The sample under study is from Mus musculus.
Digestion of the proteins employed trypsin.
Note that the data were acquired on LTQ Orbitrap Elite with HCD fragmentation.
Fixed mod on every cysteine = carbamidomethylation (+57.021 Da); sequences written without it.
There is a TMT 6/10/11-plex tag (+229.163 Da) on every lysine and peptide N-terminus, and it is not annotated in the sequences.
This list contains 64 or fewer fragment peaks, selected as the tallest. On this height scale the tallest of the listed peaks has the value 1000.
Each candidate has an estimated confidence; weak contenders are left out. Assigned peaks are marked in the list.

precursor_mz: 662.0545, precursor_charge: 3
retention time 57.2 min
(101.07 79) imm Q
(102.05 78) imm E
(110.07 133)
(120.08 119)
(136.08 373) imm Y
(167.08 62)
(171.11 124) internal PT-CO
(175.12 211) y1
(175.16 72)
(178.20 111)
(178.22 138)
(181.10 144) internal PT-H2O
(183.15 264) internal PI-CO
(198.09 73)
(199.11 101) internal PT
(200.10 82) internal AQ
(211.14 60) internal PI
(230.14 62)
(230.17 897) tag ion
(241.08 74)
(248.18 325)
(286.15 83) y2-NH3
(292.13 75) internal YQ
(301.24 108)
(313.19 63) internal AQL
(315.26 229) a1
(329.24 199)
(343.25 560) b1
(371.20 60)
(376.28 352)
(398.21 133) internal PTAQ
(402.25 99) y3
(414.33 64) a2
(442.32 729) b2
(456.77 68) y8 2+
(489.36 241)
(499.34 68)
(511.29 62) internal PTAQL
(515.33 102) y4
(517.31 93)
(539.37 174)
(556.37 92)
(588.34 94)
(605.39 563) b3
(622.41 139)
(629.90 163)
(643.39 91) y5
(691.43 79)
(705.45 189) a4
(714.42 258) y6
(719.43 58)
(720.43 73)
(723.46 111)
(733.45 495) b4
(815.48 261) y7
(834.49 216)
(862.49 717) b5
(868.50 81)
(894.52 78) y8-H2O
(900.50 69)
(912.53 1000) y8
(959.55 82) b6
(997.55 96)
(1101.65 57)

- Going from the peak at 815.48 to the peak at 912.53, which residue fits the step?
  Spacing 97.05 -> proline (P), residue mass 97.05.

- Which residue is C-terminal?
  Residue: arginine (R).

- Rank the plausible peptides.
  - LVYQEPIPTAQLVQR | almost certain

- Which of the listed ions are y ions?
  y1, y3, y4, y5, y6, y7 and y8.